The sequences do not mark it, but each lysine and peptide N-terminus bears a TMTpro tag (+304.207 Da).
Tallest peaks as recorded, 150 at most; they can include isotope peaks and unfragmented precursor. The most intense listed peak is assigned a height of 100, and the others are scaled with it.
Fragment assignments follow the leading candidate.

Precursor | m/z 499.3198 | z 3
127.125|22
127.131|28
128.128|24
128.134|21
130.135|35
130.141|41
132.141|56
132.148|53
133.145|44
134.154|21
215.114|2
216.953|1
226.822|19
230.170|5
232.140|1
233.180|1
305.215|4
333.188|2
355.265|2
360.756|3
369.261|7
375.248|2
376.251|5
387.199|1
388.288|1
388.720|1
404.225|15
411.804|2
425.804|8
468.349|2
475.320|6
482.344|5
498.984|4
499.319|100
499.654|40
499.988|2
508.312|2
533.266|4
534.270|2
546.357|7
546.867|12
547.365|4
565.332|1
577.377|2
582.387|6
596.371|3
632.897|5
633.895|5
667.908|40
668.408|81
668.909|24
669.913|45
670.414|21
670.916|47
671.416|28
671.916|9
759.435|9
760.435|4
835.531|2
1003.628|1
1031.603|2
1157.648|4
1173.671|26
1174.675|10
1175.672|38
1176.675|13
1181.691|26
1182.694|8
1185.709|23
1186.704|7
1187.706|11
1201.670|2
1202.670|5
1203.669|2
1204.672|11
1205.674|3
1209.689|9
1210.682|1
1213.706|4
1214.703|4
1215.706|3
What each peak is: 127.125 reporter ion, 127.131 reporter ion, 128.128 reporter ion, 128.134 reporter ion, 130.135 reporter ion, 130.141 reporter ion, 132.141 reporter ion, 132.148 reporter ion, 133.145 reporter ion, 134.154 reporter ion, 215.114 y2-NH3, 232.140 y2, 305.215 cleaved tag, 333.188 y3, 369.261 b1++, 387.199 y4-NH3, 404.225 y4, 425.804 b2++, 482.344 b3++, 499.319 parent+++, 499.654 parent+++ iso1, 499.988 parent+++ iso2, 533.266 y5, 534.270 y5 iso1, 546.867 b4++, 547.365 b4++ iso1, 582.387 b5++, 759.435 y7, 760.435 y7 iso1
Best hit: KLIEATGR
Confidence: 90%
Modified residues: only the fixed ones
Precursor mass error: -0.2 ppm
Matched intensity: 49%
Cleavages seen: 6 of 7
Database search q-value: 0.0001
Protein match: Putative glutamate--cysteine ligase (gshA, Q6MH05)
Residues: 109-116
Species: Bdellovibrio bacteriovorus
Measured neutral mass: 1494.938 Da
Stretches of unproven order: G7-R8

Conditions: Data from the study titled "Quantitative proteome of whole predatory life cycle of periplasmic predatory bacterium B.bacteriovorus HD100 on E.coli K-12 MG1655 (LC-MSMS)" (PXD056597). This sample is of Bdellovibrio bacteriovorus HD100 origin. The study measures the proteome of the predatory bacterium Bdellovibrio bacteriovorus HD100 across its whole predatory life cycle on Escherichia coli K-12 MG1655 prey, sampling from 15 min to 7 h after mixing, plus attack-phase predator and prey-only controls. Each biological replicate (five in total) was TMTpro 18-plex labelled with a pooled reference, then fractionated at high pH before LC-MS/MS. The sample: strain: HD100 and K-12 MG1655; material: cell pellet; genotype: wild type; medium: Ca/HEPES buffer. Protein cleavage by trypsin. Data were collected on Orbitrap Fusion Lumos.